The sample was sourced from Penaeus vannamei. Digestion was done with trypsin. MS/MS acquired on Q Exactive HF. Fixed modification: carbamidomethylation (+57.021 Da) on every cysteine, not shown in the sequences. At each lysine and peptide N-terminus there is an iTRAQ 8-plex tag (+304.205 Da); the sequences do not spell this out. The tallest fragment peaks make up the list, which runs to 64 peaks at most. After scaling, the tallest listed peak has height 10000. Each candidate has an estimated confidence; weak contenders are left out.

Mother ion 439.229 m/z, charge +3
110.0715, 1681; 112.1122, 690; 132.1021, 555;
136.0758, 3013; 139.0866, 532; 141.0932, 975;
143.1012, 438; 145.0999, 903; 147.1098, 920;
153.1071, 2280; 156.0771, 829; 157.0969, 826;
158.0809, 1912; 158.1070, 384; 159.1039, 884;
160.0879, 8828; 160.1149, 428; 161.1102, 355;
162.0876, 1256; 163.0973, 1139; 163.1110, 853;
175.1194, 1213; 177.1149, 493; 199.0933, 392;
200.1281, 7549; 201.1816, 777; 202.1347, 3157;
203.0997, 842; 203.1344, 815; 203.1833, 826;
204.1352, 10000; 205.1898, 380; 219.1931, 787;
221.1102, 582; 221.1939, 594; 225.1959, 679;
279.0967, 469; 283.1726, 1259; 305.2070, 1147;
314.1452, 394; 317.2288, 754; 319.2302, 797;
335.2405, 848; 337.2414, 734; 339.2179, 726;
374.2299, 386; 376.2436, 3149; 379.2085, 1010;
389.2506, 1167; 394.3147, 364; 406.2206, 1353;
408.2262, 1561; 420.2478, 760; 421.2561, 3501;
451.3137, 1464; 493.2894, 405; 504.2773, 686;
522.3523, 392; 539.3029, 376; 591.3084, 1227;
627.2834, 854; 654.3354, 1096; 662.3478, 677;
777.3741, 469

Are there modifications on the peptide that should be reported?
No modification to report.

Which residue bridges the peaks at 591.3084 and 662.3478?
Gap: 71.0394 | Match: alanine (A) | Residue mass: 71.0371

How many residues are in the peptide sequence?
A total of 9 residues.

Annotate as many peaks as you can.
mz,ion
175.12,y1
389.25,y3
504.28,y4
591.31,y5
662.35,y6
777.37,y7
376.24,b1
654.34,b3
136.08,imm(Y)

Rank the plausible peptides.
AYDASDITR (prob. 99%)

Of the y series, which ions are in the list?
y1, y3, y4, y5, y6 and y7.

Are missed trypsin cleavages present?
It has none.